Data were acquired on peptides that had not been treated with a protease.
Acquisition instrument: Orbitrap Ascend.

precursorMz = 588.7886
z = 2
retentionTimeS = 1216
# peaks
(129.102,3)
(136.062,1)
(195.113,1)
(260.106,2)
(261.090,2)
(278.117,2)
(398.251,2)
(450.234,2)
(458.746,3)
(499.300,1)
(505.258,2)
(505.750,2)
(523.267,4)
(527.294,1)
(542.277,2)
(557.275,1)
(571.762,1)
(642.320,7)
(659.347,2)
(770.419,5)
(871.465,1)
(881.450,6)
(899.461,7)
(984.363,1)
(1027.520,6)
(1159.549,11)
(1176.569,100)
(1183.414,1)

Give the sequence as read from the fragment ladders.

The uncharged mass of the precursor at m/z 588.7886 (2+) is 1175.563 Da.

b ladder as read from the N-terminus, with a proton (1.007) as the base:
b ion 398.251: +397.244 = a gap, not read here
b ion 527.294: +129.043 = E
b ion 642.320: +115.026 = D
b ion 770.419: +128.099 = K
b ion 899.461: +129.042 = E
b ion 1027.520: +128.059 = Q
Last b -> MH+ - H2O (whole peptide): 131.04 = M

What the steps support is [gap 397.244]EDKEQM; they leave the rest open.

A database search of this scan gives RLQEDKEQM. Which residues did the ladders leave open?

397.244 Da is RLQ, whose residues add up to 397.244.
Peptide mass: 1175.560 Da (calculated).

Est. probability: 0.99
Peak assignments:
  260.106 y2-H2O
  261.090 y2-NH3
  278.117 y2
  398.251 b3
  450.234 b7²⁺
  499.300 a4
  505.258 b8-H2O²⁺
  505.750 b8-NH3²⁺
  527.294 b4
  642.320 b5
  770.419 b6
  871.465 a7
  881.450 b7-H2O
  899.461 b7
  1027.520 b8
  1176.569 p